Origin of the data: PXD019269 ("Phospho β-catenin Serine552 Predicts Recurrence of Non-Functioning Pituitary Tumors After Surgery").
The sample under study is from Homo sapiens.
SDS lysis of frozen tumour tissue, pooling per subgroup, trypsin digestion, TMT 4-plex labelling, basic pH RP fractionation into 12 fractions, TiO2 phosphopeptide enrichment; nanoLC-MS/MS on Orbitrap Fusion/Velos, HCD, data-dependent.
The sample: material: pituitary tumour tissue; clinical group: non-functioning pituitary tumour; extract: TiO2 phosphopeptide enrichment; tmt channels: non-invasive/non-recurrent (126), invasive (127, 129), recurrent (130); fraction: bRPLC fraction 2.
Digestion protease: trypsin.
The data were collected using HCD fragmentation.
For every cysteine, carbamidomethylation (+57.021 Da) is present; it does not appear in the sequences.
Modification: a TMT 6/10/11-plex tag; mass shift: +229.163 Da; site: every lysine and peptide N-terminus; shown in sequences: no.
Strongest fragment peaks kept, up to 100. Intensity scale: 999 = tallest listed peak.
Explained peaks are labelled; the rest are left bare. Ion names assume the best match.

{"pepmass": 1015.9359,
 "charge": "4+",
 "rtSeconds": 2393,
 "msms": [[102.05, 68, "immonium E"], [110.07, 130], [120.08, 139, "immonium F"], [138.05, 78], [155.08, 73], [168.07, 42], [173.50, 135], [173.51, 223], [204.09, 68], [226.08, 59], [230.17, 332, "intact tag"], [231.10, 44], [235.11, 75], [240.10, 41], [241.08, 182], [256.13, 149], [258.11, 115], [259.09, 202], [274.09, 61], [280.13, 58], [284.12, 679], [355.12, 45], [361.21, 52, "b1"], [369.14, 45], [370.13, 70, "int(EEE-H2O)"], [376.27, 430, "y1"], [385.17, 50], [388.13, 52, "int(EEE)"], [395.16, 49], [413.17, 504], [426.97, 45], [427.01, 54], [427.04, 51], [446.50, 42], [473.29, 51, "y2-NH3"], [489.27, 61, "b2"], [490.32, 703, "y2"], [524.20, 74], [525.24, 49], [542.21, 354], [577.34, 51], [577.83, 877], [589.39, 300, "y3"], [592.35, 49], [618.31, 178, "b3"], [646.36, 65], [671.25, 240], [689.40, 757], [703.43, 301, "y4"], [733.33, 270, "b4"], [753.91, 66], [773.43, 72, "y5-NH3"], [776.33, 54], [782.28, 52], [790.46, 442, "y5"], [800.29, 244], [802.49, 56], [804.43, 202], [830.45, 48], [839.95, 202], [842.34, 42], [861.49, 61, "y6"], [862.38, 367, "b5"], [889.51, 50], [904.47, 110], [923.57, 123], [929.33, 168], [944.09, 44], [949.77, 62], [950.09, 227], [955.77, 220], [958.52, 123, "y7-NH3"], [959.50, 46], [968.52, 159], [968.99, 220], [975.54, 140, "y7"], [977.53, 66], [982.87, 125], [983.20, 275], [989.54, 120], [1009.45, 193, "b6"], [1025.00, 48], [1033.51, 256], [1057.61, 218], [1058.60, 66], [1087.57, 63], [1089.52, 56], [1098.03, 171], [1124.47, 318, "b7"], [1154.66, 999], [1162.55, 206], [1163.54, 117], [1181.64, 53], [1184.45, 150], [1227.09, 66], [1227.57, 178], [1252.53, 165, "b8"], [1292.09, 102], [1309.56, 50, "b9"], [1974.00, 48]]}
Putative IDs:
1. MQEDEFDQGNQEQEDNSNAEMEEENASNVNK | 0.99
PTMs: only the fixed ones; Molecular formula: C156[13C]8H252N44[15N]2O70S2; Precursor mass error: -1.9 ppm; Share of listed intensity explained: 30%; Backbone bonds with an ion: 16 of 30; Protein: SPARC-like protein 1 (SPARCL1, Q14515); Location: 256-286; Precursor neutral mass: 4059.714 Da; Order not shown by the fragments: N10-E24